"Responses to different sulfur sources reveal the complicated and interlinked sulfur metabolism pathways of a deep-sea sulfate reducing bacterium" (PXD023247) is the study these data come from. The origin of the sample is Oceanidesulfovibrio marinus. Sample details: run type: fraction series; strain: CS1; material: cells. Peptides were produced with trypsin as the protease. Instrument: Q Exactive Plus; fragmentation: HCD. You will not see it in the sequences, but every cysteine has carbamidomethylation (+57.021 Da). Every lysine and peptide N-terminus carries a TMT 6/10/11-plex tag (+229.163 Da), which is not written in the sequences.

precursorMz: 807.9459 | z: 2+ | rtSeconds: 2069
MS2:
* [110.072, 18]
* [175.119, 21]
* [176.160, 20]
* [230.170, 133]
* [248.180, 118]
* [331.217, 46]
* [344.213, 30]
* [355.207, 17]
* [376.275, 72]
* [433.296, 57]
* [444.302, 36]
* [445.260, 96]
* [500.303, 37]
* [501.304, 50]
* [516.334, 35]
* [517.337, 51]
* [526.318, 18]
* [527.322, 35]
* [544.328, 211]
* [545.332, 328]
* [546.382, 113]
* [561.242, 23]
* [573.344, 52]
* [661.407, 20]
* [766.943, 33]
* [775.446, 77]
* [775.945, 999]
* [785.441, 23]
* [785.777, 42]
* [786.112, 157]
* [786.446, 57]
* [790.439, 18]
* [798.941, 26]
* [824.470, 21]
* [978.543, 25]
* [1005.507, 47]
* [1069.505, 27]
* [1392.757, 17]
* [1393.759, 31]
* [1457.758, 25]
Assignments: 230.170 -> intact tag, 331.217 -> b(1), 376.275 -> y(1), 433.296 -> y(2), 444.302 -> b(2), 546.382 -> y(3), 573.344 -> b(3), 661.407 -> y(4), 775.945 -> precursor-CH4SO^2, 798.941 -> precursor-H2O^2, 824.470 -> y(5), 978.543 -> y(7)-CH4SO, 1005.507 -> b(7)-CH4SO, 1069.505 -> b(7)
Interpretation: TLEM[+15.9949]AYDIGK [90%]
Modifications: oxidation on M4; Chemical formula: C66[13C]8H121N13[15N]2O22S; Calculated mass: 1613.8740 Da; Share of listed intensity explained: 51%; Cleavages seen: 8 of 9; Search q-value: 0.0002; Protein: AmmeMemoRadiSam system radical SAM enzyme (amrS, A0A6P1ZC42); Protein positions: 269-278; Species: Oceanidesulfovibrio marinus